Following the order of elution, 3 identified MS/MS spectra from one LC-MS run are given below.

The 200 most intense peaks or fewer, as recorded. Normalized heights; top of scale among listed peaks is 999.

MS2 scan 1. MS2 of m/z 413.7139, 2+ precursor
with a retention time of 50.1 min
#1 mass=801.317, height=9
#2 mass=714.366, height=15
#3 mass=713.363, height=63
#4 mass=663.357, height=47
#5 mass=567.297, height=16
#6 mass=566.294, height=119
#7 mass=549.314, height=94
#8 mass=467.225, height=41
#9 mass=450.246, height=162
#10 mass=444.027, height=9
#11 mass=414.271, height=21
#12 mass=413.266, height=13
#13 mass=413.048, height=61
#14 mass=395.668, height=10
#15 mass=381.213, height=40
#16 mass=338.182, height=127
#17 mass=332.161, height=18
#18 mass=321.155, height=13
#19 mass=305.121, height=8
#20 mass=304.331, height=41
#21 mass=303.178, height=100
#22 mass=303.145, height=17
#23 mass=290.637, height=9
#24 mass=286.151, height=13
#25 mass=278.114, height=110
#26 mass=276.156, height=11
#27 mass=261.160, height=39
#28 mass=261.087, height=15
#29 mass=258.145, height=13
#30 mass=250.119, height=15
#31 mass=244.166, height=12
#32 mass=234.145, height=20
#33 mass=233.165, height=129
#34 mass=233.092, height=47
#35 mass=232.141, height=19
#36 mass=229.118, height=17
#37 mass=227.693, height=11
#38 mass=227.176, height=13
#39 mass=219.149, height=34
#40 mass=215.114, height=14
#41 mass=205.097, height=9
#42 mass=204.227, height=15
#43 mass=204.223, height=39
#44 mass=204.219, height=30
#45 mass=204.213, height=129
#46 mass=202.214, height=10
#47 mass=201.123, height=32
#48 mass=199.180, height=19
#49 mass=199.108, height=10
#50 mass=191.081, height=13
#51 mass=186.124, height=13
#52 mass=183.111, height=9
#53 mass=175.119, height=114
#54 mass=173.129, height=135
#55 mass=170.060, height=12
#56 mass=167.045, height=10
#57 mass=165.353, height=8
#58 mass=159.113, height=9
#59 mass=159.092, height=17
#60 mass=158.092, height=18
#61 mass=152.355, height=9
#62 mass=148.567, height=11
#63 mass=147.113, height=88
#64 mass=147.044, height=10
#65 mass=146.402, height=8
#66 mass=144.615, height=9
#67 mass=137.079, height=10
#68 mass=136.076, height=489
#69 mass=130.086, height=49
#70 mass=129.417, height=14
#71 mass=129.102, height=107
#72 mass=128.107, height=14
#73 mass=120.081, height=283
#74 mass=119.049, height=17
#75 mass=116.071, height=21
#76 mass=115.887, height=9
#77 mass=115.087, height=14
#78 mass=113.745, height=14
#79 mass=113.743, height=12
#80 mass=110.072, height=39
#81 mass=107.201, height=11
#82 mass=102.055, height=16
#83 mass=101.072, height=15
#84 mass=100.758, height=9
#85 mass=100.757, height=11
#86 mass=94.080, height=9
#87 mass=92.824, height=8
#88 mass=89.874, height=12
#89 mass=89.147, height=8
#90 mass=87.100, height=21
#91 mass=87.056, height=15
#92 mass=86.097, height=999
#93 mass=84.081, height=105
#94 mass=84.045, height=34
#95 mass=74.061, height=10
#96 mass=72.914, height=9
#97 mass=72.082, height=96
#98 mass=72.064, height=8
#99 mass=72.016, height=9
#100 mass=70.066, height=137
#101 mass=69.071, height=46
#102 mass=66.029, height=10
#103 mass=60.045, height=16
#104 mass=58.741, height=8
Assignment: YNVFAGR
Certainty: very strong, 99%
Molecular formula: C38H55N11O10
Explained intensity: 32%
Fragment assignments: Imm-V (72.082) | Imm-N (87.056) | Imm-F (120.081) | Imm-Y (136.076) | Imm-Y iso1 (137.079) | y1-NH3 (158.092) | y1 (175.119) | y2-NH3 (215.114) | y2 (232.141) | a2 (250.119) | b2-NH3 (261.087) | b2 (278.114) | y3-NH3 (286.151) | y3 (303.178) | y4 (450.246) | y5 (549.314) | y6 (663.357)

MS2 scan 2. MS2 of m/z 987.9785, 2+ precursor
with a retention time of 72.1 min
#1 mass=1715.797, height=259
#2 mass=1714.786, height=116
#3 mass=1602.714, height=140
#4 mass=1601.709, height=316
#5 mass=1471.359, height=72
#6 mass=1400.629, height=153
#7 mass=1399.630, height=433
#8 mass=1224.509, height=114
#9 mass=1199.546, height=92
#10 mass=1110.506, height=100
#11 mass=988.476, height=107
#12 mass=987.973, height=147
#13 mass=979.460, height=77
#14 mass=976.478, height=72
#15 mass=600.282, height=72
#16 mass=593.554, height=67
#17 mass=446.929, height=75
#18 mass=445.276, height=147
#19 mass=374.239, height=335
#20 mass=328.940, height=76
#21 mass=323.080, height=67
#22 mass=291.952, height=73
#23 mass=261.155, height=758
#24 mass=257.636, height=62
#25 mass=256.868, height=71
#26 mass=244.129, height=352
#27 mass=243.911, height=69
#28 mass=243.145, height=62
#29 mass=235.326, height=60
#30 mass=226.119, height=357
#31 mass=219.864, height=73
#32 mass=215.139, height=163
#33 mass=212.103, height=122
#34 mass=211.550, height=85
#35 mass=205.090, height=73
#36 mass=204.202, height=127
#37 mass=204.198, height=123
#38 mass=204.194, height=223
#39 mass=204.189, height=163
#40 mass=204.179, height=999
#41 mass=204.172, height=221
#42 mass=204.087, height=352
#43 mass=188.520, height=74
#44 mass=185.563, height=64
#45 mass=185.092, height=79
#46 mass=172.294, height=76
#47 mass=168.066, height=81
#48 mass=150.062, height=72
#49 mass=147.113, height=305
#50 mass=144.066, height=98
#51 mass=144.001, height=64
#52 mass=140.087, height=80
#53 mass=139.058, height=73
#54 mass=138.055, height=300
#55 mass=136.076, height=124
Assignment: ELEDAVDRAEAAEMALNK
Certainty: strong, 90%
Molecular formula: C81H135N23O32S
Explained intensity: 46%
Fragment assignments: y1 (147.113) | a2 (215.139) | y2-H2O (243.145) | y2-NH3 (244.129) | y2 (261.155) | y3 (374.239) | y4 (445.276) | b11^2+ (600.282) | y9 (976.478) | prec-NH3^2+ (979.460) | prec^2+ (987.973) | prec^2+ iso1 (988.476) | b10-H2O (1110.506) | b11 (1199.546) | b13 (1399.630) | b13 iso1 (1400.629) | b15 (1601.709) | b15 iso1 (1602.714) | b16 (1714.786) | y16-NH3 (1715.797)

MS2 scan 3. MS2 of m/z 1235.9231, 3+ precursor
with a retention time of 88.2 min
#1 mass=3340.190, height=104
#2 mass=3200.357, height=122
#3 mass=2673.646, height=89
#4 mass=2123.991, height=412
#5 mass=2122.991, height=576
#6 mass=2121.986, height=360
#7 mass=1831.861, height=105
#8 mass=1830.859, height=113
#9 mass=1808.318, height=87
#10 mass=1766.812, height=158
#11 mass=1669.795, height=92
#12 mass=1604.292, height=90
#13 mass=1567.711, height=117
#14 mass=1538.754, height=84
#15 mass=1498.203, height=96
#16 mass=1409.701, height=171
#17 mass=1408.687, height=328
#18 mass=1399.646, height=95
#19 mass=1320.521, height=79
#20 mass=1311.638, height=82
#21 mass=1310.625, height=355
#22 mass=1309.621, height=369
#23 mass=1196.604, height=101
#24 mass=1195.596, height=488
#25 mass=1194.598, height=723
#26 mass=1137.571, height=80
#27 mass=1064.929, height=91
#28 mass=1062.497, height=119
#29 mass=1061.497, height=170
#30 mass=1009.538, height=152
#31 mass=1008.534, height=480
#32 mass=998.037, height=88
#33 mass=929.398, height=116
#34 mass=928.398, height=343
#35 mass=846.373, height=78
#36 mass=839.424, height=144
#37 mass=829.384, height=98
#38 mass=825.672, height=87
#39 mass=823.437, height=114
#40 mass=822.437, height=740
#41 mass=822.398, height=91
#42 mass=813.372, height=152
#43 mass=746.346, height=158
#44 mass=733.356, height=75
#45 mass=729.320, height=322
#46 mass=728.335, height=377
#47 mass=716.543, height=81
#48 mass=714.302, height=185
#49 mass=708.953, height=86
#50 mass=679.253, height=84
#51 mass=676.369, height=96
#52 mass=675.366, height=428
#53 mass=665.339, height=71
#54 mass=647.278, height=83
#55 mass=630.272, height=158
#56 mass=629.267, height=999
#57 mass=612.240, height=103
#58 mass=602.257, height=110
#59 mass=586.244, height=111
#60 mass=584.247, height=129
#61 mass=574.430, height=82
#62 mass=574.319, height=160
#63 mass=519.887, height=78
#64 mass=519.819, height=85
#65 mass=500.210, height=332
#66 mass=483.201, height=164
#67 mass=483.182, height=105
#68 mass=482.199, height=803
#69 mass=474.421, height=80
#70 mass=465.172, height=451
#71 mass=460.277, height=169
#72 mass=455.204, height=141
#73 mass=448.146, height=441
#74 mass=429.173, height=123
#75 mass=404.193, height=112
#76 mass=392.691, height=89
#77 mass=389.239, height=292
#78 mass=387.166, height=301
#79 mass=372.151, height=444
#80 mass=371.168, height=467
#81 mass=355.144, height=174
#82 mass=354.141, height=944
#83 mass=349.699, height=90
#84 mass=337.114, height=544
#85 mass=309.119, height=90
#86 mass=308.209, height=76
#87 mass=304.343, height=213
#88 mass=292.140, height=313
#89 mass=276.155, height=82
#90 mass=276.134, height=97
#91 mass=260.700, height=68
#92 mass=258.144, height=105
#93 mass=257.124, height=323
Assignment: ENQQFVSLNQEGPIPGHYMQVDGESVFTNALEK
Certainty: very strong, 99%
Molecular formula: C162H245N43O55S
Explained intensity: 70%
Fragment assignments: int(QQ) (257.124) | y2-H2O (258.144) | int(QF) (276.134) | y2 (276.155) | int(PGH) (292.140) | b3-H2O (354.141) | b3-H2O iso1 (355.144) | int(NQQ) (371.168) | b3 (372.151) | y3 (389.239) | int(QQF) (404.193) | int(NQEG) (429.173) | int(PGHY) (455.204) | y4 (460.277) | b4-H2O (482.199) | b4-NH3 (483.182) | b4-H2O iso1 (483.201) | b4 (500.210) | y5 (574.319) | int(PGHYM) (586.244) | b5-H2O (629.267) | b5-H2O iso1 (630.272) | b5 (647.278) | int(PIPGHY) (665.339) | y6 (675.366) | y6 iso1 (676.369) | int(PGHYMQ) (714.302) | b6-H2O (728.335) | b6-NH3 (729.320) | b6 (746.346) | y7 (822.437) | y7 iso1 (823.437) | y9 (1008.534) | y9 iso1 (1009.538) | y19^2+ (1061.497) | y10 (1137.571) | y11 (1194.598) | y11 iso1 (1195.596) | y11 iso2 (1196.604) | y12 (1309.621) | y12 iso1 (1310.625) | y12 iso2 (1311.638) | y13 (1408.687) | y13 iso1 (1409.701) | y16 (1830.859) | y16 iso1 (1831.861) | y19 (2121.986) | y19 iso1 (2122.991) | y19 iso2 (2123.991)

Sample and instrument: The digesting enzyme was trypsin. The mass spectrometer was Q Exactive.